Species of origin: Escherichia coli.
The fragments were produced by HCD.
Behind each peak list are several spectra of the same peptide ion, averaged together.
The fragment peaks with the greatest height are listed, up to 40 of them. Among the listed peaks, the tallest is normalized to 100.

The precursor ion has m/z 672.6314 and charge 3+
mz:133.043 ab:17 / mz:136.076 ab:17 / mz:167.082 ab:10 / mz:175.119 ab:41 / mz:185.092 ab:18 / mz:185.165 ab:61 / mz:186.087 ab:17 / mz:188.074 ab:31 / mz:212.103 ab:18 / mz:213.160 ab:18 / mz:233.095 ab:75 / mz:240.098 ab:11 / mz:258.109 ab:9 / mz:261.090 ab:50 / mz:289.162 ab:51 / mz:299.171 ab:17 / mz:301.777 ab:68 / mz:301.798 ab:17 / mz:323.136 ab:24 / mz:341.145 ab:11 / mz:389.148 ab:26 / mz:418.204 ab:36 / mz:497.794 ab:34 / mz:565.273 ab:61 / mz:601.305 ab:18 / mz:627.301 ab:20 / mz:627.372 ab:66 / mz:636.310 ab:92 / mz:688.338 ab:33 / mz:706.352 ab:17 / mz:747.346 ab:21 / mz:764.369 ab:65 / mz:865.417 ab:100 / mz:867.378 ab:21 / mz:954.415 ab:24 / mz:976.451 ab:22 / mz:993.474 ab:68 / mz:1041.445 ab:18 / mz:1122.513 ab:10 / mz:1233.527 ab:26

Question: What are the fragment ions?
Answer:
| m/z | ion |
|---|---|
| 175.119 | y1 |
| 233.095 | internal TM |
| 240.098 | internal EQ-H2O |
| 258.109 | internal EQ |
| 261.090 | internal ME |
| 289.162 | y2 |
| 389.148 | internal MEQ |
| 418.204 | y3 |
| 565.273 | y4 |
| 636.310 | y5 |
| 747.346 | y6-NH3 |
| 764.369 | y6 |
| 865.417 | y7 |
| 976.451 | y8-NH3 |
| 993.474 | y8 |
| 1122.513 | y9 |

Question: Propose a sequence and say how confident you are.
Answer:
1. LSDM[Oxidation]QATMEQTQAFENR (85%)
2. LSDMQATM[Oxidation]EQTQAFENR (10%)

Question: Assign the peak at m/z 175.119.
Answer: Peak m/z 175.119 -> y1: the last residue (R), charge 1+.

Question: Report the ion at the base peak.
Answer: What appears at m/z 865.417 is y7, namely the last 7 residues (TQAFENR), charge 1+.